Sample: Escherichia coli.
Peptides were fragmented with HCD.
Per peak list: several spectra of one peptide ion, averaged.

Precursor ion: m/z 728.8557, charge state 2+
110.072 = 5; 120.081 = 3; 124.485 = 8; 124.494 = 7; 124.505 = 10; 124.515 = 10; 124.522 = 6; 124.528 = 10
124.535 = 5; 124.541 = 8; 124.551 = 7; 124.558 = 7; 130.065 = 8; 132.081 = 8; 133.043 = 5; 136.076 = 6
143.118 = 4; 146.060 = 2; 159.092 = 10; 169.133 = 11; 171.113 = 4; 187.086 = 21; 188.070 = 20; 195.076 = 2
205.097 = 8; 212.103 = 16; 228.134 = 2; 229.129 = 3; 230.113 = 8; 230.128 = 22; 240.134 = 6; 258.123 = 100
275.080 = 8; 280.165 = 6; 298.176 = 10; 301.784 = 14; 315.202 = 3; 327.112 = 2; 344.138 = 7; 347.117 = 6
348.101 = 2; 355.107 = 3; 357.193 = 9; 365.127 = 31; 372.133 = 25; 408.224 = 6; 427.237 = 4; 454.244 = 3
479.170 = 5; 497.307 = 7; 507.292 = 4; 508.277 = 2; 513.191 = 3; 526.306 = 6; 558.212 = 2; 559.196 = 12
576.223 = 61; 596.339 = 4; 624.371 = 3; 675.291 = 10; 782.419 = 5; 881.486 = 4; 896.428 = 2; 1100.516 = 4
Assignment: AWVPVTQVPNC(+57.02)W
Probability correct: 0.99
Alternatives: nothing close
Modified residues: carbamidomethylation on C11
Calculated monoisotopic mass: 1455.6969 Da
Backbone bonds with an ion: 8 of 11
Order not shown by the fragments: A1-W2, V5-Q7
Interpreted peaks:
133.043: imm(C(cam))
159.092: imm(W)
187.086: y1-H2O
205.097: y1
212.103: internal-PN
228.134: internal-QV
230.113: internal-TQ
230.128: a2
258.123: b2
275.080: internal-NC(+57.02)
280.165: internal-PVT-H2O
298.176: internal-PVT
347.117: y2-H2O
357.193: b3
365.127: y2
372.133: internal-PNC(+57.02)
454.244: b4
479.170: y3
558.212: y4-H2O
559.196: y4-NH3
576.223: y4
675.291: y5
782.419: b7
881.486: b8
1100.516: y9